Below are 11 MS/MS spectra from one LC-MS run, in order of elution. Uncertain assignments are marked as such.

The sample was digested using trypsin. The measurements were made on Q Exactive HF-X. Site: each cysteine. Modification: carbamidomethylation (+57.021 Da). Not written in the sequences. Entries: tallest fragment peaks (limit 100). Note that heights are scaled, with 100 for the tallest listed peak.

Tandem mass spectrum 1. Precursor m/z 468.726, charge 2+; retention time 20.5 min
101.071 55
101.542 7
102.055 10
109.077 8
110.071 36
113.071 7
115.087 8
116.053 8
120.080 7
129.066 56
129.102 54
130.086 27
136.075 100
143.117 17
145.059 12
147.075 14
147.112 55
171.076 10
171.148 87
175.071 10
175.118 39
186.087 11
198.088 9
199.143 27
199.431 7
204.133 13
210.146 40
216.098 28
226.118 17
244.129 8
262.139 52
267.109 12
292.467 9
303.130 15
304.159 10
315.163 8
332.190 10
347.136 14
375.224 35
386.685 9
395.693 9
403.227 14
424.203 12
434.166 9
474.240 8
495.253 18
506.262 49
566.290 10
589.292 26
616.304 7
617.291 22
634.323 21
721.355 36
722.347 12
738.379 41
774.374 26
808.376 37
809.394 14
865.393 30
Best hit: AGSSQMLDK
Estimated probability: 0.99
Molecular formula: C37H65N11O15S; Monoisotopic mass: 935.4382 Da; Precursor neutral mass: 935.437 Da; Order taken from the database: A1-G2
Peak assignments: y1 +K 147.11; y2 +D 262.14; y3 +L 375.22; y4 +M 506.26; y5 +Q 634.32; y6 +S 721.36; y7 +S 808.38; b2 +AG 129.07; b3 +S 216.10; b4 +S 303.13; y1-18 129.10; y1-17 130.09; y2-18 244.13; y5-18 616.30; y5-17 617.29; y7-18^2+ 395.69; y8-18^2+ 424.20; b3-18 198.09; a2 101.07; int. GS 145.06; int. SS-28 147.08; int. SS 175.07; int. SQM 347.14
Probably mixed in: VVATAYQGK (2+), giving b2 199.14; y2 204.13; y3 332.19; y4 495.25; y5 566.29; y7 738.38

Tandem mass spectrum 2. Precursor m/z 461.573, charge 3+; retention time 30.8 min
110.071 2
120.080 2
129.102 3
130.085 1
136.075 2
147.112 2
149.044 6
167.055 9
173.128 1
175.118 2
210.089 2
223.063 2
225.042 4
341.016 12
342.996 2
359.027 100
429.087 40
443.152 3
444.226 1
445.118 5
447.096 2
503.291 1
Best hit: DHIVQSAEQSLR
Estimated probability: 0.60
Precursor neutral mass: 1381.697 Da
Peak assignments: y1 +R 175.12; y4 +QSL 503.29; imm H 110.07

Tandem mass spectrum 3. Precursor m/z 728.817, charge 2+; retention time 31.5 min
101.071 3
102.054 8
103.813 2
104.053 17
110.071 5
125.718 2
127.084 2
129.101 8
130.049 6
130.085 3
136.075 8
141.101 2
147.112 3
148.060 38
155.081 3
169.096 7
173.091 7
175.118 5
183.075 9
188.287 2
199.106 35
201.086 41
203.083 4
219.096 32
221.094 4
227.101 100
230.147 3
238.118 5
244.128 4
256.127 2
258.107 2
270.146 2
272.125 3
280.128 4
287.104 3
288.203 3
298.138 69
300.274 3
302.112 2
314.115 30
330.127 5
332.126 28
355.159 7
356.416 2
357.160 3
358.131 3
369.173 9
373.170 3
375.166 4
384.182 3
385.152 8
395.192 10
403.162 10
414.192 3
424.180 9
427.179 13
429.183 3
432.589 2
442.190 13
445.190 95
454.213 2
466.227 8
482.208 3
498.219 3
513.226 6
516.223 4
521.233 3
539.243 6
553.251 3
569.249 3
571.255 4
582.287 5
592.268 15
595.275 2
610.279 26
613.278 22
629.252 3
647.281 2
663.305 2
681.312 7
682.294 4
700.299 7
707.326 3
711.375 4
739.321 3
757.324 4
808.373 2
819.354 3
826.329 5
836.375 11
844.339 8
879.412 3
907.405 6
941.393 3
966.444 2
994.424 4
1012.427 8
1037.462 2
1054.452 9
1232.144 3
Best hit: EAMAPEAGSPAPEAE
Estimated probability: 0.99
Molecular formula: C60H93N15O25S; Monoisotopic mass: 1455.6188 Da; Precursor neutral mass: 1455.619 Da; Order taken from the database: E1-A2, P5-E6, P12-E13
Peak assignments: y1 +E 148.06; y2 +A 219.10; y4 +PE 445.19; y5 +A 516.22; y6 +P 613.28; y11 1054.45; b2 +EA 201.09; b3 +M 332.13; b4 +A 403.16; b6 +PE 629.25; b7 +A 700.30; b8 +G 757.32; b9 +S 844.34; b10 +P 941.39; b11 +A 1012.43; y1-18 130.05; y3-18 330.13; y4-18 427.18; y5-18 498.22; y6-18 595.28; b2-18 183.08; b3-18 314.12; b4-18 385.15; b5-18 482.21; b7-18 682.29; b8-18 739.32; b9-18 826.33; b11-18 994.42; a1 102.05; a2 173.09; a4 375.17; int. AP-28 141.10; int. AP 169.10; int. PE-28 199.11; int. AM 203.08; int. PE 227.10; int. SPA-18 238.12; int. SPA 256.13; int. EAG 258.11; int. APE-18 280.13; int. APE 298.14; int. PEAG 355.16; int. APEA 369.17; int. PAPE 395.19; int. PEAGS 442.19; int. PAPEA 466.23; int. PEAGSP 539.24; imm M 104.05

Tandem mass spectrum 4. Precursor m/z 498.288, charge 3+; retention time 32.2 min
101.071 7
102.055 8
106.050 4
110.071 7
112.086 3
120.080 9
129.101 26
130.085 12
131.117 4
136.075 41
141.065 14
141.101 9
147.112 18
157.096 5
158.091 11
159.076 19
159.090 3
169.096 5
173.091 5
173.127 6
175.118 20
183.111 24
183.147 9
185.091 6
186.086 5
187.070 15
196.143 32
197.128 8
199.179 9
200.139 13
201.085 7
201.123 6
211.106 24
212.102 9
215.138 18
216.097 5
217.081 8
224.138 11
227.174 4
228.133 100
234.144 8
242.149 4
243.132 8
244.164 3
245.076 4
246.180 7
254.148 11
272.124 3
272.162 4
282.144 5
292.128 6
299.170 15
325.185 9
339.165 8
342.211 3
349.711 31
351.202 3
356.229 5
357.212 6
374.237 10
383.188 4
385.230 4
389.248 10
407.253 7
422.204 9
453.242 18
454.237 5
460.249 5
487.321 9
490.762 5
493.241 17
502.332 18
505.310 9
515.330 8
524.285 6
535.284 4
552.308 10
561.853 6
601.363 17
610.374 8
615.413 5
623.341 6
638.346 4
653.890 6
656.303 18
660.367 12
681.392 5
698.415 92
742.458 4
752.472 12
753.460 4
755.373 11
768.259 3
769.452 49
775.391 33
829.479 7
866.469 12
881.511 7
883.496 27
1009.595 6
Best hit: GESPIKEHLLLTR
Estimated probability: 0.90
Molecular formula: C66H113N19O20; Monoisotopic mass: 1491.8409 Da; Precursor neutral mass: 1491.842 Da; Order taken from the database: G1-E2, L11-T12
Peak assignments: y1 +R 175.12; y3 +LT 389.25; y4 +L 502.33; y5 +L 615.41; y6 +H 752.47; y7 +E 881.51; y8^2+ +K 505.31; y9^2+ +I 561.85; y10^2+ +P 610.37; y10^3+ 407.25; y11^2+ +S 653.89; b2 +GE 187.07; y1-17 158.09; y10-18^2+ 601.36; a2 159.08; imm E 102.06; imm H 110.07; imm R-17 112.09
Probably mixed in: LNAPNLQVK (2+), giving y1 147.11; b2 228.13; y2 246.18; b3 299.17; y3 374.24; y4 487.32; y6 698.42; y7 769.45; y8 883.50

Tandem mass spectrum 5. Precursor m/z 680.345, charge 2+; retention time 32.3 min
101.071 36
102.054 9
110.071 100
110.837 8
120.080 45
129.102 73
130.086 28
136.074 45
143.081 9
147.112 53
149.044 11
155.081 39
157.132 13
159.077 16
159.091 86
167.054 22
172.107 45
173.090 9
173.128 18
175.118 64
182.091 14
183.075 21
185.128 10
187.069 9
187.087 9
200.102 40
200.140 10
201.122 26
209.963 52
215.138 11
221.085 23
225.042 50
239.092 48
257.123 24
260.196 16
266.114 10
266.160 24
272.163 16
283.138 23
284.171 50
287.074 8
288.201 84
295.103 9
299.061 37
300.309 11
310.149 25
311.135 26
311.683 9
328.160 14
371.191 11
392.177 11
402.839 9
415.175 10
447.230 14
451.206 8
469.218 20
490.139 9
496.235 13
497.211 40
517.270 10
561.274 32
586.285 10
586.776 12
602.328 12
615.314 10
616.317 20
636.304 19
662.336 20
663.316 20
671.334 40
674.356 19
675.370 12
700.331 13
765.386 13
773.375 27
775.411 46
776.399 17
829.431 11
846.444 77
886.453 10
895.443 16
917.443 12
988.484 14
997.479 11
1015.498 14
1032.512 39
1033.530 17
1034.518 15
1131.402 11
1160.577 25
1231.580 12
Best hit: QAGAWATINYHK
Estimated probability: 0.99
Molecular formula: C62H90N18O17; Monoisotopic mass: 1358.6731 Da; Precursor neutral mass: 1358.675 Da; Order taken from the database: none
Peak assignments: y1 +K 147.11; y2 +H 284.17; y3 +Y 447.23; y4 +N 561.27; y5 +I 674.36; y6 +T 775.41; y7 +A 846.44; y8 +W 1032.51; y10 +GA 1160.58; y11^2+ +A 616.32; b2 +QA 200.10; b3 +G 257.12; b4 +A 328.16; y1-18 129.10; y1-17 130.09; y2-18 266.16; y8-17 1015.50; b2-18 182.09; b2-17 183.08; b4-18 310.15; b4-17 311.14; b5-18 496.24; b5-17 497.21; b9-18 895.44; a1 101.07; a2 172.11; p-18^2+ 671.33; int. AT-18 155.08; int. AT 173.09; int. TI 215.14; imm H 110.07; imm Y 136.07; imm W 159.09

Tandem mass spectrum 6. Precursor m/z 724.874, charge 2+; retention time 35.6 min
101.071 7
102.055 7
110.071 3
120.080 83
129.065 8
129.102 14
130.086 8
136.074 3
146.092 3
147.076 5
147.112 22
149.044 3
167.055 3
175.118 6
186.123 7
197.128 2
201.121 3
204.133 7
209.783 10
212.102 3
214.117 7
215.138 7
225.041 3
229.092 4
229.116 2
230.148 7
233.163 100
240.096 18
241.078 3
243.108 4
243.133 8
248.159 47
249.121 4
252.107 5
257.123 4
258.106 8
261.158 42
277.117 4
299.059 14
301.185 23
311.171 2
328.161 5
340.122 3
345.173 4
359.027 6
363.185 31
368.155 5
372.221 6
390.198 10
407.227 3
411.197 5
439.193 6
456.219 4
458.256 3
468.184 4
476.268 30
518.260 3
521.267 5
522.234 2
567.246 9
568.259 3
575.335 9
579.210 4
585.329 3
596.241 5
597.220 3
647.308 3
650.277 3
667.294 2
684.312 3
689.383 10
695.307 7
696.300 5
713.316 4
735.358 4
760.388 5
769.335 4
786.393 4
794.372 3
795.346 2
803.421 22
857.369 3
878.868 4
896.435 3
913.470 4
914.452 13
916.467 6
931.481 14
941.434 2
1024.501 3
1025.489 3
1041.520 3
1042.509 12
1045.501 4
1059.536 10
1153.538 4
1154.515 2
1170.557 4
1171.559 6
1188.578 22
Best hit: FLEQLEEQEKR
Estimated probability: 0.95
Molecular formula: C63H101N17O22; Monoisotopic mass: 1447.7307 Da; Protein's organism: Mus musculus; Precursor neutral mass: 1447.733 Da; Order taken from the database: F1-L2, L5-E6, E7-K10
Peak assignments: y1 +R 175.12; y7 931.48; y8 +Q 1059.54; y9 +E 1188.58; b2 +FL 261.16; b3 +E 390.20; b4 +Q 518.26; b6 +LE 760.39; y7-18 913.47; y7-17 914.45; y8-18 1041.52; y8-17 1042.51; y8-18^2+ 521.27; y9-17 1171.56; a2 233.16; imm Q 101.07; imm E 102.06; imm F 120.08

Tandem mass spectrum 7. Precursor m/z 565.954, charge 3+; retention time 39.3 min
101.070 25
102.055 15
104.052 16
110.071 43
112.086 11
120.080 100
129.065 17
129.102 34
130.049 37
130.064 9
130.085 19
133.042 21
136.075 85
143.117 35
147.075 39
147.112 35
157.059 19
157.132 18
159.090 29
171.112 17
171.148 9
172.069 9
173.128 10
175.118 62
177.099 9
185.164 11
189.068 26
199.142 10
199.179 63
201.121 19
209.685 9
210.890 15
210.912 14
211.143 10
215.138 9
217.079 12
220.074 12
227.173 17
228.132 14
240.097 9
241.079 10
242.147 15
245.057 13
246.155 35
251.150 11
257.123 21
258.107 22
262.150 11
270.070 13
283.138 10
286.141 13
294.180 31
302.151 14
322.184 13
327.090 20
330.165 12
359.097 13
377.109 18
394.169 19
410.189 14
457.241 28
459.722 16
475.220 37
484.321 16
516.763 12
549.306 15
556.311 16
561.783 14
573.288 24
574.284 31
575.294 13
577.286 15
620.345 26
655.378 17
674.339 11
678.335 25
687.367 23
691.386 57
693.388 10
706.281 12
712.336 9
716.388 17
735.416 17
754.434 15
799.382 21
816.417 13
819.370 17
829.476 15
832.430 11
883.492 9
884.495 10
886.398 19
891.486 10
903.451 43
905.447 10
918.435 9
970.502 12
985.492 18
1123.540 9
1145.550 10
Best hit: TTNHHDIVLNYLQQ
Estimated probability: 0.90
Molecular formula: C74H114N22O24; Monoisotopic mass: 1694.8376 Da; Precursor neutral mass: 1694.840 Da; Order taken from the database: T1-D6, L9-N10, Y11-Q13
Peak assignments: y1 +Q 147.08; b6 706.28; b7 +I 819.37; b7^2+ 410.19; b8 +V 918.44; b8^2+ 459.72; b10 +LN 1145.55; b10^2+ 573.29; y1-18 129.07; y1-17 130.05; y2-18 257.12; y2-17 258.11; imm Q 101.07; imm H 110.07; imm Y 136.08

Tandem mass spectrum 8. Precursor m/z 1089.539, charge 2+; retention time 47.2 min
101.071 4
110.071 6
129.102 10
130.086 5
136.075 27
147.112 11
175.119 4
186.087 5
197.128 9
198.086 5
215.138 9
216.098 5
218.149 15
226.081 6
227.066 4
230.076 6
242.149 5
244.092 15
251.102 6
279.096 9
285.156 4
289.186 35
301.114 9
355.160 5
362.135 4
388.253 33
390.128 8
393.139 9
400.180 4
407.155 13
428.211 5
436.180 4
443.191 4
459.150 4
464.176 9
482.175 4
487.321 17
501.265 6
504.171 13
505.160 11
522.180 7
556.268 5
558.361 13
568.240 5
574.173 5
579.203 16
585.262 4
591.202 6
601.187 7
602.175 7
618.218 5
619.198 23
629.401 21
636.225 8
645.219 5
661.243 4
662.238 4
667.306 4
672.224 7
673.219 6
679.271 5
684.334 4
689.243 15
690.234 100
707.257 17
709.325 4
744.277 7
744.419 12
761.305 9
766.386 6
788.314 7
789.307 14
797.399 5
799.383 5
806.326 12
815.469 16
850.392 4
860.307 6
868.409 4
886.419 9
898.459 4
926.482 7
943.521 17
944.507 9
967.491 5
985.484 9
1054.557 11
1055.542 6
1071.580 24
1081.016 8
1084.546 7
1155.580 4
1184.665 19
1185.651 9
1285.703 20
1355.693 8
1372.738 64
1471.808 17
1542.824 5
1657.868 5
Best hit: QDYDNAVSTLQQADAAVVAAK
Estimated probability: 0.99
Molecular formula: C92H148N26O35; Monoisotopic mass: 2177.0600 Da; Precursor neutral mass: 2177.063 Da; Order taken from the database: Q1-D2
Peak assignments: y1 +K 147.11; y2 +A 218.15; y3 +A 289.19; y4 +V 388.25; y5 +V 487.32; y6 +A 558.36; y7 +A 629.40; y8 +D 744.42; y9 +A 815.47; y10 +Q 943.52; y11 +Q 1071.58; y12 +L 1184.67; y13 +T 1285.70; y14 +S 1372.74; y15 +V 1471.81; y16 +A 1542.82; b2 +QD 244.09; b3 +Y 407.16; b4 +D 522.18; b5 +N 636.23; b6 +A 707.26; b7 +V 806.33; y1-18 129.10; y1-17 130.09; y10-17 926.48; y11-17 1054.56; y14-17 1355.69; b2-18 226.08; b2-17 227.07; b3-17 390.13; b4-18 504.17; b4-17 505.16; b5-18 618.22; b5-17 619.20; b6-18 689.24; b6-17 690.23; b7-18 788.31; b7-17 789.31; a1 101.07; a2 216.10; p-17^2+ 1081.02; int. NA 186.09; int. TL-18 197.13; int. TL 215.14; int. DN 230.08; int. LQ 242.15; int. DY-28 251.10; int. DY 279.10; int. NAV 285.16; int. DNA 301.11; int. YDN 393.14; int. DNAV 400.18; int. YDNA 464.18; imm Y 136.08

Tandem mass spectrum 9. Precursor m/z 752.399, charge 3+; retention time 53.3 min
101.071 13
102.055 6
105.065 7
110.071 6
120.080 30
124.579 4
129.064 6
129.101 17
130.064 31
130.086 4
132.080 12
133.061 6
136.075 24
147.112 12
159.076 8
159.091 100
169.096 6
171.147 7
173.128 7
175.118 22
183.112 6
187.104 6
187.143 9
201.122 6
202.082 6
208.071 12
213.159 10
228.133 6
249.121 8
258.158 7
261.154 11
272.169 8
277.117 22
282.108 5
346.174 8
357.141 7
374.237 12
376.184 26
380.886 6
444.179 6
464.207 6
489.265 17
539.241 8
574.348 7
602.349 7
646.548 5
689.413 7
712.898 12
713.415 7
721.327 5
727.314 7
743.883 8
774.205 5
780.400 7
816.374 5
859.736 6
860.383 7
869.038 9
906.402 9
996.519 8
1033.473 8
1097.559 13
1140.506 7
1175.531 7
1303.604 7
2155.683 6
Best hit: FEVLIPSDGSITSGYTTIINK
Estimated probability: 0.90
Molecular formula: C102H163N23O34; Monoisotopic mass: 2254.1733 Da; Precursor neutral mass: 2254.175 Da; Order taken from the database: F1-E2, P6-T12, S13-Y15, T16-I18
Peak assignments: y1 +K 147.11; y2 +N 261.15; y3 +I 374.24; y6 +TTI 689.41; y9 +SGY 996.52; b2 +FE 277.12; b3 +V 376.18; b4 +L 489.27; b5 +I 602.35; y1-18 129.10; y1-17 130.09; a2 249.12; imm E 102.06; imm F 120.08; imm Y 136.08

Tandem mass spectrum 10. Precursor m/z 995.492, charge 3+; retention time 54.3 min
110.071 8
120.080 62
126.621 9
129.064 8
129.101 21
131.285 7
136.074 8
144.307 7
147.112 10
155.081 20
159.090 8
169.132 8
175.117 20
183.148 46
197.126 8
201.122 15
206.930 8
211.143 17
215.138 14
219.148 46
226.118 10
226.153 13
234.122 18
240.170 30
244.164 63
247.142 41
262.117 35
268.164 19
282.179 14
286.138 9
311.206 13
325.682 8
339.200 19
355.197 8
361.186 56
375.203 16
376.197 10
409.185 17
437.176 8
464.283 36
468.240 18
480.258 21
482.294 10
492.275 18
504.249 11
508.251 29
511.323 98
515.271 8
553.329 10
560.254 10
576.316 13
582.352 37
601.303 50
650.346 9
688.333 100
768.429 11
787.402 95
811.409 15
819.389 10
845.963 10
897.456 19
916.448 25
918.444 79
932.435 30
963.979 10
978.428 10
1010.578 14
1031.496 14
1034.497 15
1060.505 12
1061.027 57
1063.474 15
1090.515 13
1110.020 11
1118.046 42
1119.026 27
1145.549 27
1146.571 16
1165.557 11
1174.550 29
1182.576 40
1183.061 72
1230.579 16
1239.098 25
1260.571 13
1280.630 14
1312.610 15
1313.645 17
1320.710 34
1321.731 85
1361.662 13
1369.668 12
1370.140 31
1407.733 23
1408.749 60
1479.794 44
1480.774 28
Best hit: VFNFIENPYRPVTFDNLMVSPQNSR
Estimated probability: 0.99
Molecular formula: C135H202N36O39S; Monoisotopic mass: 2983.4651 Da; Precursor neutral mass: 2983.454 Da; Order taken from the database: V1-F2, P8-R10, P11-L17, N23-S24
Peak assignments: y1 +R 175.12; y3 +NS 376.20; y4 +Q 504.25; y5 +P 601.30; y6 +S 688.33; y7 +V 787.40; y8 +M 918.44; y18^2+ 1061.03; y19^2+ +N 1118.05; y20^2+ +E 1182.58; y21^2+ +I 1239.10; y23^2+ +NF 1369.67; b2 +VF 247.14; b3 +N 361.19; b4 +F 508.25; b10 1280.63; y21-17^2+ 1230.58; b18-18^2+ 1090.52; a2 219.15; a4 480.26; int. NFI 375.20; int. FNF 409.19; imm F 120.08; imm Y 136.07

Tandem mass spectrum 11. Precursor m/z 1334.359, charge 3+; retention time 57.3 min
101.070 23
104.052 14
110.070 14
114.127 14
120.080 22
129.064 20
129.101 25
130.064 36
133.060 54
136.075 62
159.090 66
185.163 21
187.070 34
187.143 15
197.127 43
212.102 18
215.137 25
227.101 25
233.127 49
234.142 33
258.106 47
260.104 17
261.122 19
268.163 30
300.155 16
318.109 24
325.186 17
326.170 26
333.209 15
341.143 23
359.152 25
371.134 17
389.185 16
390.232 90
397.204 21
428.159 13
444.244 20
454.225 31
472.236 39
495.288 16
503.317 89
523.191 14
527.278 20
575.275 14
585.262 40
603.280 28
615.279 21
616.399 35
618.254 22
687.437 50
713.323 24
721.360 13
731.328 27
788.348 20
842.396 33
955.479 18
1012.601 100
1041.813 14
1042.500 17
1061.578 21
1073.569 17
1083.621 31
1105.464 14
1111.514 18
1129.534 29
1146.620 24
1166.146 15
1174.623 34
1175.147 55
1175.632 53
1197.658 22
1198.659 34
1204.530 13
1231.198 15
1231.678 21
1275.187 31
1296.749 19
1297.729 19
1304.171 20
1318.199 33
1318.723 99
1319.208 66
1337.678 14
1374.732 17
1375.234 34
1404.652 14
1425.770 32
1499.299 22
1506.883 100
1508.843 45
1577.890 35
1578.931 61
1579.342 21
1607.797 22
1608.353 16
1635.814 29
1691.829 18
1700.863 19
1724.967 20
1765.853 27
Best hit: LTAGEMQGGCFTISSLGGIGTTHFAPIVNAPEVAILGVSK
Estimated probability: 0.90
Molecular formula: C177H286N46O55S2; Monoisotopic mass: 4000.0438 Da; Precursor neutral mass: 4000.055 Da; Order taken from the database: L1-T2, A3-E5, G9-T12, G17-H23, P26-I27, P31-V33, S39-K40
Peak assignments: y2 +SK 234.14; y3 +V 333.21; y4 +G 390.23; y5 +L 503.32; y6 +I 616.40; y7 +A 687.44; y10 +PEV 1012.60; y11 +A 1083.62; y12 +N 1197.66; y13 +V 1296.75; y15 +PI 1506.88; y16 +A 1577.89; y17 +F 1724.97; y24^2+ 1174.62; y25^2+ +L 1231.20; y27^2+ +SS 1318.20; y28^2+ +I 1374.73; b2 +LT 215.14; b5 +AGE 472.24; b6 +M 603.28; b7 +Q 731.33; b8 +G 788.35; y1-18 129.10; y24-17^2+ 1166.15; b2-18 197.13; b3-18 268.16; b4-18 325.19; b5-18 454.23; b6-18 585.26; b7-18 713.32; a2 187.14; a5 444.24; int. AGE 258.11; int. EVA 300.16; int. GEM 318.11; int. PEV 326.17; int. TAGE 359.15; int. APEV 397.20; int. PIVNA 495.29; imm Q 101.07; imm M 104.05; imm H 110.07; imm F 120.08; y28^2+ iso1 1375.23